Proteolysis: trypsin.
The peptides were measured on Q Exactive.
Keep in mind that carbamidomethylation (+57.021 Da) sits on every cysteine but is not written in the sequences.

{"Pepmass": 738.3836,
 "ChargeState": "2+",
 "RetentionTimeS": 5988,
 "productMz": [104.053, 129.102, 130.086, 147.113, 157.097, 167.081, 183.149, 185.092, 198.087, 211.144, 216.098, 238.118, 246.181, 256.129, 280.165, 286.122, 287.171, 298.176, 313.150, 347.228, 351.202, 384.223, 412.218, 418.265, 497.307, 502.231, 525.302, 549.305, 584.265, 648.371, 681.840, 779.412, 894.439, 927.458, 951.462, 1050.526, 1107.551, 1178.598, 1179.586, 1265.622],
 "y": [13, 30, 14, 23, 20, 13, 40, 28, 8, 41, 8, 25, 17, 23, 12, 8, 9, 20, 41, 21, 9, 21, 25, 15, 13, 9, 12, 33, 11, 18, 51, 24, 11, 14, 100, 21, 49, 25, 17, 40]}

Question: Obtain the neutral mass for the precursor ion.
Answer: 1474.753 Da, where the mass equals 2 times (m/z − 1.00728).

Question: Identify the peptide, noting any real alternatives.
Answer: LPSAGVGDMVMATVK (firm)

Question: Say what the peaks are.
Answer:
951.46 y9
681.84 y14 2+
1107.55 y11
211.14 b2
313.15 int. PSAG
183.15 a2
1265.62 y13
549.31 y5
129.10 y1-H2O
185.09 int. PS
1178.60 y12
412.22 int. PSAGV
238.12 int. PSA-H2O
779.41 y7
147.11 y1
256.13 int. PSA
1050.53 y10
347.23 y3
157.10 int. GV
298.18 b3
648.37 y6
246.18 y2
418.27 y4
927.46 b10
130.09 y1-NH3
497.31 a6
104.05 imm(M)
167.08 int. PS-H2O
525.30 b6
280.17 b3-H2O
894.44 y8
351.20 b4-H2O
216.10 int. SAG
198.09 int. SAG-H2O

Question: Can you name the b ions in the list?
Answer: b2, b3, b6 and b10.

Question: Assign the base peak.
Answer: Ion y9 is the peak at m/z 951.462: the last 9 residues (GDMVMATVK), charge 1+.

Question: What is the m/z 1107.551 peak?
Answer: m/z 1107.551 is labelled y11, which refers to the last 11 residues (GVGDMVMATVK), charge 1+.